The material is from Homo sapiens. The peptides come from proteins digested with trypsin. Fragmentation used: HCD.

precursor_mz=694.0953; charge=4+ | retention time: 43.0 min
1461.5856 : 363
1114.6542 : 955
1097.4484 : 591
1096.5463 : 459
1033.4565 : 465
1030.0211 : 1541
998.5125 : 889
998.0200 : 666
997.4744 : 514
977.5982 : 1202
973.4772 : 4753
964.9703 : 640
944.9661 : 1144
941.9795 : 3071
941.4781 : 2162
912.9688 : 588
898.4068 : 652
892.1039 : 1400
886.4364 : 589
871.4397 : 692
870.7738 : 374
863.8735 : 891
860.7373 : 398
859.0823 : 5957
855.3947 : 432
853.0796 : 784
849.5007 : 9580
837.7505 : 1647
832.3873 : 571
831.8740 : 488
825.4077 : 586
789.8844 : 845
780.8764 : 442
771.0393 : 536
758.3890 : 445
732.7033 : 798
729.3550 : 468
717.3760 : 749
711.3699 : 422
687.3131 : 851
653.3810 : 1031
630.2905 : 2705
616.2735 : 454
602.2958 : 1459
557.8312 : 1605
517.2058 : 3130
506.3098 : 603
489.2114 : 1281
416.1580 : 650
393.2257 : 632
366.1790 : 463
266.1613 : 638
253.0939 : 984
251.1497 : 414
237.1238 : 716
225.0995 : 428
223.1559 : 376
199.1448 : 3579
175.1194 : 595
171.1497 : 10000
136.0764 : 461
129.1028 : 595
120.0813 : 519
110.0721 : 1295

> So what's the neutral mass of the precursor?
It comes to 2772.352 Da, via (m/z − 1.00728) × 4.

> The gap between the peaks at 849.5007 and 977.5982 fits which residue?
For a gap of 128.0975, the match is lysine (K), with residue mass 128.0950.

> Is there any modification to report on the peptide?
Yes, the peptide bears deamidation on N10 and carbamidomethylation on C12.

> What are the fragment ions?
  175.1194 y1 +R
  393.2257 y3 +AF
  506.3098 y4 +L
  653.3810 y5 +F
  849.5007 y7 +PV
  977.5982 y8 +K
  1114.6542 y9 +H
  557.8312 y9++
  944.9661 y16++
  973.4772 y17++ +G
  1030.0211 y18++ +I
  732.7033 y19+++ +H
  771.0393 y20+++ +D
  859.0823 y22+++ +TY
  892.1039 y23+++ +V
  199.1448 b2 +VV
  780.8764 y13-NH3++
  964.9703 y17-NH3++
  171.1497 a2
  223.1559 HI-CO internal
  225.0995 DH-CO internal
  251.1497 HI internal
  253.0939 DH internal
  266.1613 HK internal
  366.1790 DHI internal
  416.1580 YDH internal
  517.2058 TYDH internal
  110.0721 H immonium
  120.0813 F immonium
  136.0764 Y immonium

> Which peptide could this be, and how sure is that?
1) VVTYDHIGPN[Deamidated]VC[Carbamidomethyl]MGDHKPVFLAFR	99%

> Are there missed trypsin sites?
None.